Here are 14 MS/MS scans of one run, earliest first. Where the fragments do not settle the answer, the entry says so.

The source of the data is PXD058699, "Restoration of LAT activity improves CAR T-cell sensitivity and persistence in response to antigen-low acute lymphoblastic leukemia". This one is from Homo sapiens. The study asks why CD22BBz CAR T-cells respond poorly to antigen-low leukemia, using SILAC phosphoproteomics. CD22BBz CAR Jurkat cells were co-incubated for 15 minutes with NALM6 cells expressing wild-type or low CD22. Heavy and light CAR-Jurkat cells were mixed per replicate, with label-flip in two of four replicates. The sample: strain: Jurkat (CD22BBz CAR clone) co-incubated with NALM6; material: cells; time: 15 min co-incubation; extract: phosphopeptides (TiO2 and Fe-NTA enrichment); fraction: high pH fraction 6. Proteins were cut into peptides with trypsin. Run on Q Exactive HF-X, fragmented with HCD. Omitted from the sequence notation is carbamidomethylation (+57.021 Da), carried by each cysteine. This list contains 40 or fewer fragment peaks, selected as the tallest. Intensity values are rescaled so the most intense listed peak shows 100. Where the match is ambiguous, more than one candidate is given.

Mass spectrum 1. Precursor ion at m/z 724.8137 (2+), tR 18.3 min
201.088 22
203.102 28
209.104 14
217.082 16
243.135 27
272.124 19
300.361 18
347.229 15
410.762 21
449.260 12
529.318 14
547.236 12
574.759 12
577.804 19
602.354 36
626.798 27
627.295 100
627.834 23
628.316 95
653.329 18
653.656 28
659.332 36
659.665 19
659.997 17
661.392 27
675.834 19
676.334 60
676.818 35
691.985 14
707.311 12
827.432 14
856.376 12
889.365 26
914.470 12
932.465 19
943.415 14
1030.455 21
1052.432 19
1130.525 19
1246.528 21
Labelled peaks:
ion	m/z
y3 +SLK	347.23
y6 +PSA	602.35
y8 +SS(ph)	856.38
y9 +S	943.42
y10 +S	1030.46
y12 +SE	1246.53
b2 +TT	203.10
y10-H3PO4	932.47
b3-H2O	272.12
precursor-H3PO4++	675.83
Interpretation: TTSESSSS(ph)PSASLK
Probability: 0.70
Close rivals: TTSESSS(ph)SPSASLK (confidence 0.15)
The peaks do not settle the modification site.

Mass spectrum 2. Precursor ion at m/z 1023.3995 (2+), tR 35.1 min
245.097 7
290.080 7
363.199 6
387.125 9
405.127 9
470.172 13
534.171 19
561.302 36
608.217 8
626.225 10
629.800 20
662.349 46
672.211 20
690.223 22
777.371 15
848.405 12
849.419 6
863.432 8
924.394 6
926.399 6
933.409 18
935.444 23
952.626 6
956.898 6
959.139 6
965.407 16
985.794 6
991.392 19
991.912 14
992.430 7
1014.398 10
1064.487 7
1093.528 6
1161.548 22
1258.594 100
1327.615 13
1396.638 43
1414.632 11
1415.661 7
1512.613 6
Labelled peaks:
ion	m/z
y3 +STR	363.20
y5 +PT	561.30
y6 +T	662.35
y7 +D	777.37
y8 +A	848.41
y9 +S	935.44
y10 +E	1064.49
y11 +P	1161.55
y12 +P	1258.59
y12++	629.80
y14 +SS(ph)	1512.61
b2 +M(ox)P	245.10
b3 +C	405.13
b4 +E	534.17
y13-H3PO4	1327.62
y14-H3PO4	1414.63
b4-CH4SO	470.17
b6-H3PO4	690.22
precursor-CH4SO++	991.39
precursor-H2O++	1014.40
int(CE)	290.08
Interpretation: M(ox)PCESS(ph)PPESADTPTSTR
Probability: 0.95
Close rivals: none

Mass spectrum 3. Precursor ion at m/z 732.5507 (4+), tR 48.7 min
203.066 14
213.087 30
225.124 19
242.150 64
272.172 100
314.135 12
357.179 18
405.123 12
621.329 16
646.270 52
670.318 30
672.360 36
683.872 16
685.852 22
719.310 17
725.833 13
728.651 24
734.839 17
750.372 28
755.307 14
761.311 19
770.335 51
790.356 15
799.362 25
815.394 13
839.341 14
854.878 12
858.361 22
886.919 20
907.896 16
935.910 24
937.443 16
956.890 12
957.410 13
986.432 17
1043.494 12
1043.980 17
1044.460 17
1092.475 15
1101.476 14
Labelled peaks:
ion	m/z
y2 +PR	272.17
y6	770.34
y12++	719.31
y20+++	761.31
b2 +LQ	242.15
b3 +D	357.18
b6 +SSD	646.27
b8 +PD	858.36
y6-H3PO4	672.36
y12-H3PO4++	670.32
y13-H3PO4++	734.84
y14-H3PO4++	799.36
y17-H3PO4++	935.91
y18-H3PO4++	986.43
y20-H3PO4++	1092.48
b2-NH3	225.12
int(DS)	203.07
int(DP)	213.09
int(PDT)	314.14
int(DSSD)	405.12
Interpretation: LQDSSDPDTGSEEEGSSRLS(ph)PPHS(ph)PR
Probability: 0.65
Close rivals: LQDSSDPDTGSEEEGSS(ph)RLSPPHS(ph)PR (confidence 0.15); LQDSSDPDTGSEEEGS(ph)SRLSPPHS(ph)PR (confidence 0.10)
The peaks do not settle the modification site.

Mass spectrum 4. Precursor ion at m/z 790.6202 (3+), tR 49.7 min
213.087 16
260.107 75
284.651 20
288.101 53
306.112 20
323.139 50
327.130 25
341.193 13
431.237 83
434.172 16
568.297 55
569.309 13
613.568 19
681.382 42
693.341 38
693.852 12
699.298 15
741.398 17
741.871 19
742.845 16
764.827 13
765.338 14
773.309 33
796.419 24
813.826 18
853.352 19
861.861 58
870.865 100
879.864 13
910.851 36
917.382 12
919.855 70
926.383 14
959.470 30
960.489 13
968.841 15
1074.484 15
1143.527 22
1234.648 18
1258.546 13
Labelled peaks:
ion	m/z
y4	431.24
y5 +H	568.30
y5++	284.65
y6 +L	681.38
y6++	341.19
y8 +YD	959.47
y16++	968.84
b3 +SSM	306.11
b4 +Q	434.17
y10-H3PO4	1143.53
y11-H3PO4	1258.55
y16-H3PO4++	919.86
b3-H2O	288.10
int(PD)	213.09
int(MQ)	260.11
int(PDN)	327.13
Interpretation: SSMQPDNS(ph)SDS(ph)DYDLHGAQR
Probability: 0.50
Close rivals: SSMQPDNSS(ph)DS(ph)DYDLHGAQR (confidence 0.45); SSMQPDNS(ph)S(ph)DSDYDLHGAQR (confidence 0.05)
The peaks do not settle the modification site.

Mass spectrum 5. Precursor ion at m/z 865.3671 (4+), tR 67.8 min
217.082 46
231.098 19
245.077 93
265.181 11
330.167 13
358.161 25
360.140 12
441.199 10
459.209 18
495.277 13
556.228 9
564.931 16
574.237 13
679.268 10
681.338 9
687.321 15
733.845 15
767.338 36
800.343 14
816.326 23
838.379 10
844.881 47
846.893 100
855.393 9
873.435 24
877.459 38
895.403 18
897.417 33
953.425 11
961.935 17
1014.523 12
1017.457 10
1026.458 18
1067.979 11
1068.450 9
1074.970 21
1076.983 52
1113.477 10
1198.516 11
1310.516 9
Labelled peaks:
ion	m/z
y8	873.44
y15++	844.88
y16++ +T	895.40
y19++ +TEE	1074.97
b2 +DE	245.08
b3 +L	358.16
b4 +T	459.21
b5 +D	574.24
b6 +L	687.32
b11	1310.52
b4-H2O	441.20
b5-H2O	556.23
b10-H3PO4	1113.48
a2	217.08
a3	330.17
int(TE)	231.10
int(TEE)	360.14
int(PEGEEH)	679.27
Interpretation: DELTDLDQS(ph)NVTEETPEGEEHHPVADTENK
Probability: 0.90
Close rivals: none

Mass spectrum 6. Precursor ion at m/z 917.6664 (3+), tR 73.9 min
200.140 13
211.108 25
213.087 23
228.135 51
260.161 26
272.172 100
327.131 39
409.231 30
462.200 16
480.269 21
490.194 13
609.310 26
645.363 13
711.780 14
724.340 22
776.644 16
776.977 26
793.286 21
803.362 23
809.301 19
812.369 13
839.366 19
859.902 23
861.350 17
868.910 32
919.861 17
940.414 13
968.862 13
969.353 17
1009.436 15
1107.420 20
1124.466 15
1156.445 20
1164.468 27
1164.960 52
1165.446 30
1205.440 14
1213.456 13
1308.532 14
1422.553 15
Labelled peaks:
ion	m/z
y2 +PR	272.17
y3 +H	409.23
y4 +A	480.27
y5 +E	609.31
y6 +D	724.34
y7 +D	839.37
y8 +T	940.41
y9 +S(ph)	1107.42
b2 +IN	228.14
y8-NH3++	462.20
y9-H3PO4	1009.44
y10-H3PO4	1124.47
y17-H3PO4++	968.86
y21-H3PO4++	1213.46
b2-NH3	211.11
a2	200.14
int(PD)	213.09
int(NPD)	327.13
int(PDNY)	490.19
Interpretation: INPDNYGMDLNS(ph)DDS(ph)TDDEAHPR
Probability: 0.85
Close rivals: none

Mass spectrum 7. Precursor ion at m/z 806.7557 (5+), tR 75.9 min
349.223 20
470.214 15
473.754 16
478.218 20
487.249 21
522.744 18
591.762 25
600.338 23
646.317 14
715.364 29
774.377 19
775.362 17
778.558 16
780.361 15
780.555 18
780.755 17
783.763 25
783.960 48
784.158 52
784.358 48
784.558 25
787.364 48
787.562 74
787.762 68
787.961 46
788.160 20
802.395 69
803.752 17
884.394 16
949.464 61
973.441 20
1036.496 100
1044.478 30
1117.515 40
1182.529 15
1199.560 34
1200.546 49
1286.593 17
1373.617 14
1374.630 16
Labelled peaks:
ion	m/z
y5	646.32
y6 +Q	774.38
y9 +DEV	1117.52
Interpretation: KELNS(ph)NHDGADETSEKEQQEAIEHIDEVQNEIDR
Probability: 0.35
Close rivals: KELNSNHDGADETS(ph)EKEQQEAIEHIDEVQNEIDR (confidence 0.15); KELNSNHDGADET(ph)SEKEQQEAIEHIDEVQNEIDR (confidence 0.10)
The peaks do not settle the modification site.

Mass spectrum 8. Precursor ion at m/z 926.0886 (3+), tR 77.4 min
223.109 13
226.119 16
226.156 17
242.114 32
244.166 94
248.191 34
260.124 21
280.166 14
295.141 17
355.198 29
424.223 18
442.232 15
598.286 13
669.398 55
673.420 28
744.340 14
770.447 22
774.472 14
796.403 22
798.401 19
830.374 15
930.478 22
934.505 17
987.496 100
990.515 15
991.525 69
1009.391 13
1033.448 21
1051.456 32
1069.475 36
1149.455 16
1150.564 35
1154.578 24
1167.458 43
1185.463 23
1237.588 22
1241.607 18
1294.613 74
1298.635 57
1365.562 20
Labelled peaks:
ion	m/z
y2 +PK	244.17
y6	669.40
y7 +T	770.45
y8 +C	930.48
y9 +G	987.50
y10 +Y	1150.56
y11 +S	1237.59
y12 +G	1294.61
y15++ +PTV	796.40
b3 +TAS	260.12
b12	1185.46
y2-H2O	226.16
b3-H2O	242.11
b4-H2O	355.20
b5-H2O	442.23
b10-H2O	1009.39
b12-H2O	1167.46
b14-H2O	1365.56
int(PQ)	226.12
Interpretation: TASISSS(ph)PSEGTPTVGSYGCTPQSLPK
Probability: 0.60
Close rivals: TASISSSPS(ph)EGTPTVGSYGCTPQSLPK (confidence 0.10); TASISS(ph)SPSEGTPTVGSYGCTPQSLPK (confidence 0.10); TASIS(ph)SSPSEGTPTVGSYGCTPQSLPK (confidence 0.05)
The peaks do not settle the modification site.

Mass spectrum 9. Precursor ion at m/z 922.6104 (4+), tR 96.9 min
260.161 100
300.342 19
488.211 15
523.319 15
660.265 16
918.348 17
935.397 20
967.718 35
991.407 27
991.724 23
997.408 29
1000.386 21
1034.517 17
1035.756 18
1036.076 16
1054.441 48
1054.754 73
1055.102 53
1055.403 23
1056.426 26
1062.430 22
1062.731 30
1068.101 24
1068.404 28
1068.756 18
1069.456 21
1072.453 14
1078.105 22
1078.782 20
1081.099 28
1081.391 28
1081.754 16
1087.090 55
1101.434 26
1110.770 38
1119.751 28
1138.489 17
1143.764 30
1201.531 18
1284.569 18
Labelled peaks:
ion	m/z
y2 +LQ	260.16
b4	488.21
b6 +GD	660.27
b8 +EE	918.35
b11 +GLL	1201.53
b25+++	1000.39
b29+++	1119.75
b12-H2O	1284.57
b19-H3PO4++	1069.46
Interpretation: TRDDGDEEGLLTHS(ph)EEELEHS(ph)QDTDADDGALQ
Probability: 0.25
Close rivals: TRDDGDEEGLLT(ph)HSEEELEHS(ph)QDTDADDGALQ (confidence 0.20); TRDDGDEEGLLTHS(ph)EEELEHSQDT(ph)DADDGALQ (confidence 0.15); TRDDGDEEGLLT(ph)HSEEELEHSQDT(ph)DADDGALQ (confidence 0.10)
The peaks do not settle the modification site.

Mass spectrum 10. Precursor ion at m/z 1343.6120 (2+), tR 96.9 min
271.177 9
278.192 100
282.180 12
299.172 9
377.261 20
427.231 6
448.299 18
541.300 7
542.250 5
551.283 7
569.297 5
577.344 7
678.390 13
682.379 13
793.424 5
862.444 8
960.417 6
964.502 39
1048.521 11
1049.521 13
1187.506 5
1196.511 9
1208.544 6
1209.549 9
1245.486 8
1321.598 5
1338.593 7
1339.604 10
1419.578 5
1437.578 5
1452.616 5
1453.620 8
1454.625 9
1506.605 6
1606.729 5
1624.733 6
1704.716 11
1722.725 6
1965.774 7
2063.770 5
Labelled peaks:
ion	m/z
y9	964.50
b14	1437.58
b17 +SPT	1722.73
b14-H3PO4	1339.60
b14-H2O	1419.58
b15-H2O	1506.61
b17-H3PO4	1624.73
b17-H2O	1704.72
Interpretation: S(ph)NSSGNLHM(ox)AGLTASPTPPSSSIITY
Probability: 0.25
Close rivals: SNSS(ph)GNLHM(ox)AGLTASPTPPSSSIITY (confidence 0.15); SNS(ph)SGNLHM(ox)AGLTASPTPPSSSIITY (confidence 0.10); SNSSGNLHM(ox)AGLT(ph)ASPTPPSSSIITY (confidence 0.05)
The peaks do not settle the modification site.

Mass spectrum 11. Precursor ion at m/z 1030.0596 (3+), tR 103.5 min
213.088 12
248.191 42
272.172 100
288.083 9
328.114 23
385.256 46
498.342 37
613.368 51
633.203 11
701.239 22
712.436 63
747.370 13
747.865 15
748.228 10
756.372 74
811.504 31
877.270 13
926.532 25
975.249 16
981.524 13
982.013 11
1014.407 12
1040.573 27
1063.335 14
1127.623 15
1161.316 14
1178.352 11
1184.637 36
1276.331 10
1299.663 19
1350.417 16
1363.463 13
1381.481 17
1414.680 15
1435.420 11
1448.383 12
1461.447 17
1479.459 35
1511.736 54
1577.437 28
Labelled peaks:
ion	m/z
y2 +PR	272.17
y3 +L	385.26
y4 +L	498.34
y5 +D	613.37
y6 +V	712.44
y7 +V	811.50
y8 +D	926.53
y9 +N	1040.57
y11 +GS	1184.64
y12 +D	1299.66
y13 +D	1414.68
y14 +P	1511.74
y14++	756.37
b8	975.25
b10 +GE	1161.32
b11 +D	1276.33
b13 +GD	1448.38
b14 +E	1577.44
y14-H2O++	747.37
y14-NH3++	747.87
b6-H3PO4	633.20
b7-H3PO4	748.23
b8-H3PO4	877.27
b10-H3PO4	1063.34
b11-H3PO4	1178.35
b13-H3PO4	1350.42
b14-H3PO4	1479.46
int(PD)	213.09
int(DGD)	288.08
int(PDD)	328.11
Interpretation: HS(ph)TS(ph)GTDEGEDGDEPDDGSNDVVDLLPR
Probability: 0.35
Close rivals: HS(ph)T(ph)SGTDEGEDGDEPDDGSNDVVDLLPR (confidence 0.15); HS(ph)TSGT(ph)DEGEDGDEPDDGSNDVVDLLPR (confidence 0.15); HSTS(ph)GT(ph)DEGEDGDEPDDGSNDVVDLLPR (confidence 0.15)
The peaks do not settle the modification site.

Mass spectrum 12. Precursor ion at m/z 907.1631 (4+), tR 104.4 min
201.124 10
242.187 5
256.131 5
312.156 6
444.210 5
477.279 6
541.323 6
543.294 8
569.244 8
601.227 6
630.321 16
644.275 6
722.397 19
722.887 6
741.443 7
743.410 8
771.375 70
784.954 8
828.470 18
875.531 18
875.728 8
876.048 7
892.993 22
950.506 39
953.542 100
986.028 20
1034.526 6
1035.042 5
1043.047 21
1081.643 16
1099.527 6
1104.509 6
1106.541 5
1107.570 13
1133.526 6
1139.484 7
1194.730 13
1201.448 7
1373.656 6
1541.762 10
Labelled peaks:
ion	m/z
y5	543.29
y6 +S	630.32
y7 +I	743.41
y9 +PL	953.54
y9++	477.28
y10 +K	1081.64
y10++	541.32
y11 +L	1194.73
y14++ +SSI	741.44
y15++ +S	784.95
y16++ +S	828.47
y17++ +E	892.99
y18++ +D	950.51
y19++ +A	986.03
y20++ +N	1043.05
y21++ +E	1107.57
b2 +IS	201.12
b4 +EN	444.21
y20-NH3++	1034.53
b3-H2O	312.16
b10-H3PO4	1201.45
b10-H3PO4++	601.23
int(LK)	242.19
int(SPA)	256.13
Interpretation: ISENYS(ph)DKS(ph)DIENADESSSSILKPLISPAAER
Probability: 0.75
Close rivals: ISENY(ph)SDKS(ph)DIENADESSSSILKPLISPAAER (confidence 0.10); ISENY(ph)S(ph)DKSDIENADESSSSILKPLISPAAER (confidence 0.10)
The peaks do not settle the modification site.

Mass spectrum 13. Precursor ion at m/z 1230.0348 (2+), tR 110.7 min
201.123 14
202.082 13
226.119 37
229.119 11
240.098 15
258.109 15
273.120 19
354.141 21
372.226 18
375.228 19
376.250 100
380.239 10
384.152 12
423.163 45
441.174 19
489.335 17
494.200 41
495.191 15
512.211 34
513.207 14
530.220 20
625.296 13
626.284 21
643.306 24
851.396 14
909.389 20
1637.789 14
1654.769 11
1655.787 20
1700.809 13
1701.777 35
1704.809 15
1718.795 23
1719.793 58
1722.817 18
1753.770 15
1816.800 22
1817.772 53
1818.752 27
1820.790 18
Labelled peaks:
ion	m/z
y3 +VEK	375.23
b2 +EQ	258.11
b5 +NSA	530.22
b6 +L	643.31
y15-H3PO4	1718.80
b2-H2O	240.10
b3-H2O	354.14
b4-H2O	441.17
b5-H2O	512.21
b6-H2O	625.30
b6-NH3	626.28
int(NSA)	273.12
Interpretation: EQNSALPTSS(ph)QDEELM(ox)EVVEK
Probability: 0.30
Close rivals: EQNSALPTS(ph)SQDEELM(ox)EVVEK (confidence 0.20); EQNSALPT(ph)SSQDEELM(ox)EVVEK (confidence 0.10)
The peaks do not settle the modification site.

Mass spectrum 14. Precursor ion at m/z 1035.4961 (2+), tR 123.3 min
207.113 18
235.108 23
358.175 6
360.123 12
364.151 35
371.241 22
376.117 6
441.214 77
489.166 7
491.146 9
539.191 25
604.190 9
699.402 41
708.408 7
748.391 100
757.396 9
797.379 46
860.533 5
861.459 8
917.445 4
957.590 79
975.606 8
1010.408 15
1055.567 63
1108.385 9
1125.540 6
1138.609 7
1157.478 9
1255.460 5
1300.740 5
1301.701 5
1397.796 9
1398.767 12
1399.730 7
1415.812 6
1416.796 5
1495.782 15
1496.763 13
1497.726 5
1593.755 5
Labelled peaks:
ion	m/z
y3 +PVR	371.24
y7	861.46
y9 +PP	1055.57
y13	1593.76
y13++	797.38
b2 +SF	235.11
b3 +E	364.15
y8-H3PO4	860.53
y9-H3PO4	957.59
y10-H3PO4	1138.61
y13-H3PO4	1495.78
y13-H3PO4++	748.39
b8-H3PO4	917.45
a2	207.11
int(PPY)	358.18
int(PPYT(ph))	539.19
Interpretation: SFELPPYT(ph)PPPILS(ph)PVR
Probability: 0.99
Close rivals: none